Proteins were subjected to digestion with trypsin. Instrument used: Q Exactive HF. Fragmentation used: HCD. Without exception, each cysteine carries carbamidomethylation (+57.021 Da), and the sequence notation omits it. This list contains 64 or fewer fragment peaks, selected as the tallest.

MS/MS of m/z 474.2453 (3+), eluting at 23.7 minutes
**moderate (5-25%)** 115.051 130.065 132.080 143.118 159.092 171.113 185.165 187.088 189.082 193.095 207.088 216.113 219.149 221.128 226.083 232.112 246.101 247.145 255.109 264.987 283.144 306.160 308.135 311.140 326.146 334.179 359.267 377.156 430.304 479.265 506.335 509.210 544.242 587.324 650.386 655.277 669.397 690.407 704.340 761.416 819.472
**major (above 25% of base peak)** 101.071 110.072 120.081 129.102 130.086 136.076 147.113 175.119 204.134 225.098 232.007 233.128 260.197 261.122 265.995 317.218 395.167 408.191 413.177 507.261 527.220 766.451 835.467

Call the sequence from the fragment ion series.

The precursor sits at m/z 474.2453 with charge 3+, so the neutral mass is 1419.714 Da.

Start at 19.018 (water plus a proton) and follow the y series from the C-terminus:
y1 147.113: +128.095 = K
y2 260.197: +113.084 = L/I
y3 359.267: +99.070 = V
y4 506.335: +147.068 = F
y5 669.397: +163.062 = Y
y6 766.451: +97.054 = P
From the final y ion to the full peptide (MH+): 654.27 = a stretch that the mass alone does not identify

b ions, from the N-terminus, starting at a proton (1.007):
b2 225.098: +224.091 = possibly H + S
b3 326.146: +101.048 = T
b4 413.177: +87.031 = S
b5 527.220: +114.043 = N
b6 655.277: +128.057 = Q

Partial sequence: <gap 224.091>TSNQPYFVLK. Leu and Ile weigh the same, so both are written L.

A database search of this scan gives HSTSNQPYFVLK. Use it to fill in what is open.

- HS: calculated 224.091, observed 224.091
Whole peptide: calculated 1419.715 Da, measured 1419.714.

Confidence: high
Fragment ions: 101.071 Q immonium | 110.072 H immonium | 120.081 F immonium | 129.102 y1-H2O | 130.086 y1-NH3 | 136.076 Y immonium | 147.113 y1 | 207.088 b2-H2O | 225.098 b2 | 255.109 b5-H2O(2+) | 260.197 y2 | 308.135 b3-H2O | 326.146 b3 | 359.267 y3 | 395.167 b4-H2O | 408.191 internal PYF | 413.177 b4 | 506.335 y4 | 507.261 internal PYFV | 509.210 b5-H2O | 527.220 b5 | 655.277 b6 | 669.397 y5 | 766.451 y6